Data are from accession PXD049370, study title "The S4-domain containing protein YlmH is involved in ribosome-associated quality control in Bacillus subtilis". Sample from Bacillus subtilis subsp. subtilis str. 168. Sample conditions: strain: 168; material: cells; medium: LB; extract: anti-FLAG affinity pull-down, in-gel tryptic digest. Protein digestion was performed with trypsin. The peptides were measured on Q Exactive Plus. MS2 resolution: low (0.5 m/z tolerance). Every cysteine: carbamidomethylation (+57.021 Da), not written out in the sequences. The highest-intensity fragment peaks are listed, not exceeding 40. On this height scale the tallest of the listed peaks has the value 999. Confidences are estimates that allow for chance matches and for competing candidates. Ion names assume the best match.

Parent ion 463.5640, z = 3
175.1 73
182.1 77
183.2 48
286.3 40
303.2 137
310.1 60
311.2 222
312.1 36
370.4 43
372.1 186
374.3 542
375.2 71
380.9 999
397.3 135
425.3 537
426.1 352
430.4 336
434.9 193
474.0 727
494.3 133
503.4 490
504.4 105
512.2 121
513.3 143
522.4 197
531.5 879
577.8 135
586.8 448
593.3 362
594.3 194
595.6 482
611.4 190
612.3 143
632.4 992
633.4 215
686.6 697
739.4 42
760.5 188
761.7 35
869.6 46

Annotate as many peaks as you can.
175.1	y1
303.2	y2
374.3	y3
503.4	y4
632.4	y5
760.5	y6
380.9	y6^2+
430.4	y7^2+
474.0	y8^2+
531.5	y9^2+
595.6	y10^2+
397.3	y10^3+
286.3	y2-NH3
522.4	y9-H2O^2+
182.1	b2-H2O
311.2	b3-NH3
425.3	b4-H2O
512.2	b5-H2O
513.3	b5-NH3
611.4	b6-H2O
739.4	b7-H2O
370.4	b7-H2O^2+
434.9	b8-H2O^2+
375.2	y3 13C
504.4	y4 13C
633.4	y5 13C
761.7	y6 13C

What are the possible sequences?
QAQDSVKEEAQR
Chance of being right: 0.99

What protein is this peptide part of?
Small ribosomal subunit protein uS2 (rpsB, P21464), residues 75 to 86.